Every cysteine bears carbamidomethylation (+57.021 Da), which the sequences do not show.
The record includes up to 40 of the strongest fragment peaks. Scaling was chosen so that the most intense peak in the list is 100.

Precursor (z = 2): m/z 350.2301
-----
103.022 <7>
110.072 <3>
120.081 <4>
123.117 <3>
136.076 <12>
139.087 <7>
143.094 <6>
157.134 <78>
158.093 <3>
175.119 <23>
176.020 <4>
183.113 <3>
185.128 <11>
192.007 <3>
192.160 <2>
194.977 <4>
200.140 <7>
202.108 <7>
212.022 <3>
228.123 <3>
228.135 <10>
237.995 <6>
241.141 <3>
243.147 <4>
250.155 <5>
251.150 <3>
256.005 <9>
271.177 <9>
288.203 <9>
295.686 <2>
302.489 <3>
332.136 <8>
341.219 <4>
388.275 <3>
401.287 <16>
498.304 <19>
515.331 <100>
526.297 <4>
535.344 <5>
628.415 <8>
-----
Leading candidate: ALGGLLR
P(correct): 0.99
Modified residues: none; Formula: C31H58N10O8; Calculated mass: 698.4439 Da; Explained intensity: 69%; Bonds covered: 5 of 6
Labelled peaks: 157.134 a2; 158.093 y1-NH3; 175.119 y1; 185.128 b2; 228.135 int(LGG); 271.177 y2-NH3; 288.203 y2; 341.219 int(LGGL); 401.287 y3; 498.304 y5-NH3; 515.331 y5; 628.415 y6

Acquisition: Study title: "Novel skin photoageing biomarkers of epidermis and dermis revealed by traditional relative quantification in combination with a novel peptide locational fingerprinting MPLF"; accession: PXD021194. Material from Homo sapiens was analysed. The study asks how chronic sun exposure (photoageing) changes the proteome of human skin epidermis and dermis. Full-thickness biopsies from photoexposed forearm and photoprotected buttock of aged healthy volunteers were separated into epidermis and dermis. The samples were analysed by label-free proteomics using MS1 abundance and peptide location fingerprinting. Digest: trypsin. The peptides were measured on Q Exactive.